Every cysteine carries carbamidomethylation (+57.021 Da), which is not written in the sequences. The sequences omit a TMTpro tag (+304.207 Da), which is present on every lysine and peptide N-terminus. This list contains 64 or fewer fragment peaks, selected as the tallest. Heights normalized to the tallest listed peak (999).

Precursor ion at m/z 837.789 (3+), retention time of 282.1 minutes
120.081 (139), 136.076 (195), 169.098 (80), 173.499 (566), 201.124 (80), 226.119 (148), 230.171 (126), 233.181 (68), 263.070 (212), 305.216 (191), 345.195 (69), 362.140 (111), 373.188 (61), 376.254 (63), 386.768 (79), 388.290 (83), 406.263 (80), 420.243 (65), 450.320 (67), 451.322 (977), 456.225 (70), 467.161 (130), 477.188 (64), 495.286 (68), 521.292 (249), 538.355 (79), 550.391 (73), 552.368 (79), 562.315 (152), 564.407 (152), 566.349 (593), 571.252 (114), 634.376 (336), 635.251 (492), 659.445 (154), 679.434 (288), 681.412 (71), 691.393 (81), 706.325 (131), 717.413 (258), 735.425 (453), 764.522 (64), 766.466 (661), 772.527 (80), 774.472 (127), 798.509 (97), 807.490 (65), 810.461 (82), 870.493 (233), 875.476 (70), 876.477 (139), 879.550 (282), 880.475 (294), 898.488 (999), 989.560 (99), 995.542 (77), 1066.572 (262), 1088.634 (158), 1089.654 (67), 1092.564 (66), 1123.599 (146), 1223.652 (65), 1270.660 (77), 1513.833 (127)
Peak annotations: Imm-F = 120.081, Imm-Y = 136.076, int. PA = 169.098, int. IS = 201.124, int. PAG = 226.119, int. M[Oxidation]D = 263.070, cleaved tag = 305.216, int. M[Oxidation]DV = 362.140, int. PAGF = 373.188, b1 = 406.263, y1 = 451.322, int. GFM[Oxidation]D = 467.161, b2 = 521.292, y2 = 566.349, b3 = 634.376, int. PAGFM[Oxidation]D = 635.251, y3 = 679.434, b4-H2O = 717.413, b4 = 735.425, y4 = 766.466, a5 = 870.493, y5 = 879.550, b5-H2O = 880.475, b5 = 898.488, b6 = 995.542, b7 = 1066.572, b8 = 1123.599, y8-NH3 = 1223.652, b9 = 1270.660
Assignment: TDITYPAGFM[Oxidation]DVISIDK at M+1 - strong, 90%
Modifications: oxidation on M10 | Molecular formula: C101[13C]14H182N20[15N]4O35S | Calculated mass: 2509.3271 Da | Observed mass: 2510.345 Da (M+1 peak)
Likely interfering peptide: GEAVTNLVPSMVSLEETK/3 at m/z 838.13, with y2 = 552.368, b3 = 562.315, y3 = 681.412, y4 = 810.461, b6 = 876.477, b7 = 989.560, b8 = 1088.634

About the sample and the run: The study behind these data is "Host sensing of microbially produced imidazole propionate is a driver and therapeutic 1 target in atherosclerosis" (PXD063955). The biological source of the sample is Mus musculus. The proteins had been digested by trypsin. Spectra were recorded on Orbitrap Fusion using HCD fragmentation.